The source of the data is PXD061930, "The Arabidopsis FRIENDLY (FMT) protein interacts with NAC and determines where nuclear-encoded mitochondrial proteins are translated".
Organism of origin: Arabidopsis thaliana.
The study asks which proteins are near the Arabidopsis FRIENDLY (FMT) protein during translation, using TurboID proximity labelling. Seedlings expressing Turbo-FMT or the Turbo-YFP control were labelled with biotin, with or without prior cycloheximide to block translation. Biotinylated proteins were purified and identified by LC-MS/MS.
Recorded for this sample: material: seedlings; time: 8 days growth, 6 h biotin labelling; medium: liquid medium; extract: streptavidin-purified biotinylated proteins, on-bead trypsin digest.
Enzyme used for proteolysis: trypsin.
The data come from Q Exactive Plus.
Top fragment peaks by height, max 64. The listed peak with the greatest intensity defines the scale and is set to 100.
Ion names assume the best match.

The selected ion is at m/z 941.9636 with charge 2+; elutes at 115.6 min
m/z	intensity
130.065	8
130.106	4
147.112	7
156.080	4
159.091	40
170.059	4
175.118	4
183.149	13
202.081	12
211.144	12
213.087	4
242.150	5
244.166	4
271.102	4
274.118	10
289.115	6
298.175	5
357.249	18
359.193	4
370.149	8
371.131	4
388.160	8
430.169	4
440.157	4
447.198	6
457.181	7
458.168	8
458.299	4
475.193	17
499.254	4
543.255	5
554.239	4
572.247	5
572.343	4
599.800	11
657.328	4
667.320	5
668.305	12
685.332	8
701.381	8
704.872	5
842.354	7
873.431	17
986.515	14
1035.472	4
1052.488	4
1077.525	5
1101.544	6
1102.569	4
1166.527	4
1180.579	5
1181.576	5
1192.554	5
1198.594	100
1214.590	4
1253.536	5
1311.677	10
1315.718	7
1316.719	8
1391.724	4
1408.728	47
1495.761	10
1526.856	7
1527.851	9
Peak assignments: 147.112: y1+ +K; 357.249: y3+ +PL; 458.299: y4+ +T; 572.343: y5+ +N; 701.381: y6+ +E; 873.431: y8+ +GD; 986.515: y9+ +L; 1101.544: y10+ +D; 1198.594: y11+ +P; 599.800: y11++; 1311.677: y12+ +L; 1408.728: y13+ +P; 704.872: y13++; 1495.761: y14+ +S; 274.118: b2+ +WS; 388.160: b3+ +N; 475.193: b4+ +S; 572.247: b5+ +P; 685.332: b6+ +L; 1180.579: y11-H2O+; 1181.576: y11-NH3+; 370.149: b3-H2O+; 371.131: b3-NH3+; 457.181: b4-H2O+; 458.168: b4-NH3+; 554.239: b5-H2O+; 667.320: b6-H2O+; 668.305: b6-NH3+; 447.198: a4+; 183.149: PL-CO internal; 202.081: SN internal; 211.144: PL internal; 213.087: PD internal; 271.102: SNS-H2O internal; 289.115: SNS internal; 298.175: SPL internal; 159.091: W immonium
Best hit: WSNSPLPDLGDENTPLK, very high
Modifications: none
Chemical formula: C83H127N21O29
Precursor mass error: +1.0 ppm
Explained intensity: 78%
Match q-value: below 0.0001
Measured neutral mass: 1881.913 Da